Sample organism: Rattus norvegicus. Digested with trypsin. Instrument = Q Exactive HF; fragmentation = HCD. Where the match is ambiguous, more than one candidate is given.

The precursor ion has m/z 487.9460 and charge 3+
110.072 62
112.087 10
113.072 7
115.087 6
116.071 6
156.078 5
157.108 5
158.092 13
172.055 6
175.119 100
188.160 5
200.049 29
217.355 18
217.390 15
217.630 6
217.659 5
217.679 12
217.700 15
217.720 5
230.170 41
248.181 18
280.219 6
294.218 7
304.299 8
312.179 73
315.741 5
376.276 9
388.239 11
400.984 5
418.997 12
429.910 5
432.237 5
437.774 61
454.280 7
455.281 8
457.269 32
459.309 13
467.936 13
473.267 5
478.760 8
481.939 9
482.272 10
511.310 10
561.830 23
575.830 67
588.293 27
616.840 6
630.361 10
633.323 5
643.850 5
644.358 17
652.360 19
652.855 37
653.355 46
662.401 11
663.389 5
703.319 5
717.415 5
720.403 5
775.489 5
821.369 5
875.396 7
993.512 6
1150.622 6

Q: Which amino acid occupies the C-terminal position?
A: It is arginine (R).

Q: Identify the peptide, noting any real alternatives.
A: {"[TMT6plex]-K[TMT6plex]ATDFEHR": "firm, 98%"}

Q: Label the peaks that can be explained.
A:
110.072 immonium H
112.087 immonium R-NH3
157.108 y(1)-H2O
158.092 y(1)-NH3
175.119 y(1)
230.170 intact tag
294.218 b(1)^2
312.179 y(2)
437.774 b(4)^2
481.939 precursor-H2O^3
482.272 precursor-NH3^3
511.310 b(5)^2
575.830 b(6)^2
588.293 y(4)
644.358 b(7)^2
703.319 y(5)
875.396 y(7)

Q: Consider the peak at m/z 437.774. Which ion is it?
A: The ion observed at m/z 437.774 is b(4)^2. It represents the first 4 residues (KATD), charge 2+.

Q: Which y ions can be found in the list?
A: y1, y2, y4, y5 and y7.

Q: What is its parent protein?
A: ATP-dependent 6-phosphofructokinase, platelet type (Pfkp, P47860), residues 737 to 744.

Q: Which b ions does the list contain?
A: b1, b4, b5, b6 and b7.